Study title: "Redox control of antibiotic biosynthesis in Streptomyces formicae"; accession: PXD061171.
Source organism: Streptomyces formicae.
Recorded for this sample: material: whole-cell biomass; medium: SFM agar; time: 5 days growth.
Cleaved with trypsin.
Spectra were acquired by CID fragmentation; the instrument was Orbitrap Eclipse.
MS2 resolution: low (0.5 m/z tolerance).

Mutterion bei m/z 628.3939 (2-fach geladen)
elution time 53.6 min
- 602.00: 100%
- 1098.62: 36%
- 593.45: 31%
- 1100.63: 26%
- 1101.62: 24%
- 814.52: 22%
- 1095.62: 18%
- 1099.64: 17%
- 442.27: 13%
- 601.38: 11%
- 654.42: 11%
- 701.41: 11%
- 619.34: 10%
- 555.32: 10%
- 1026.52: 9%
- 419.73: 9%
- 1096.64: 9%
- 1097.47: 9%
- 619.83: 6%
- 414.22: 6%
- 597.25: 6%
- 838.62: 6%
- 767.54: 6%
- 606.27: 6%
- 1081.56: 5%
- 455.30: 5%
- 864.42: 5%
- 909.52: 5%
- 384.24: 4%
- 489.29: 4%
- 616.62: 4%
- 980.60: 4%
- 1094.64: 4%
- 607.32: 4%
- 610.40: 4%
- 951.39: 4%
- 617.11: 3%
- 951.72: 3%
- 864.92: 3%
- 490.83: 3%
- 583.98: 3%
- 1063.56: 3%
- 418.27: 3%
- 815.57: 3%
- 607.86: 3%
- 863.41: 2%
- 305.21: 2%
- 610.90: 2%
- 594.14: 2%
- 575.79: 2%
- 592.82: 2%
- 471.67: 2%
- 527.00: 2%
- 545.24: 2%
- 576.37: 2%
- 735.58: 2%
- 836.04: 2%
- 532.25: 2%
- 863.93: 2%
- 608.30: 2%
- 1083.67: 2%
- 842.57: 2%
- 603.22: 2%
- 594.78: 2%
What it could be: {"(tmtpro)-HLVLAAATR": "99%"}
Modifications: a TMTpro tag on the N-terminus
Theoretical neutral mass: 1254.7733 Da
Precursor error: -0.0 ppm
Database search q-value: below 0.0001
Measured neutral mass: 1254.773 Da
Order not shown by the fragments: none
Identified fragments: 814.52 y8, 442.27 b1, 654.42 b3, 701.41 y7, 619.34 p-H2O++, 555.32 b2, 419.73 b5++, 414.22 a1, 838.62 b5, 767.54 b4, 1081.56 b8, 909.52 b6, 489.29 y5, 980.60 b7, 1063.56 b8-H2O, 418.27 y4, 815.57 y8 M+1